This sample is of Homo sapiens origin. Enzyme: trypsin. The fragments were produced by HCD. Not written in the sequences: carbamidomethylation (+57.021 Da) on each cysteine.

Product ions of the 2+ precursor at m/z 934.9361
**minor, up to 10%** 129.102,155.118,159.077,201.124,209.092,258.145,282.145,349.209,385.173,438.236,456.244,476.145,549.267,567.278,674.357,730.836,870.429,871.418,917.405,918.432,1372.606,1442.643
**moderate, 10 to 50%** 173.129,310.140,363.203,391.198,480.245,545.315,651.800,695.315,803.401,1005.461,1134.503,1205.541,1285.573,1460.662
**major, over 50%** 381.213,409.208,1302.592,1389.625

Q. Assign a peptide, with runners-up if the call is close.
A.
  [Gln->pyro-Glu]-QPTVASPAESDEENRQK (99%)

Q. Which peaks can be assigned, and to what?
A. 129.102 is y1-H2O, 159.077 is AS internal, 173.129 is TV-CO internal, 201.124 is TV internal, 209.092 is b2, 258.145 is y2-NH3, 282.145 is a3, 310.140 is b3, 381.213 is a4, 385.173 is SPAE internal, 391.198 is b4-H2O, 409.208 is b4, 456.244 is PTVAS internal, 480.245 is b5, 545.315 is y4, 549.267 is b6-H2O, 567.278 is b6, 651.800 is y11 2+, 674.357 is y5, 695.315 is y12 2+, 730.836 is y13 2+, 803.401 is y6, 918.432 is y7, 1005.461 is y8, 1134.503 is y9, 1205.541 is y10, 1285.573 is y11-NH3, 1302.592 is y11, 1372.606 is y12-NH3, 1389.625 is y12, 1442.643 is y13-H2O, 1460.662 is y13

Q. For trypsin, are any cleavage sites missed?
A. It contains 1, located after R15.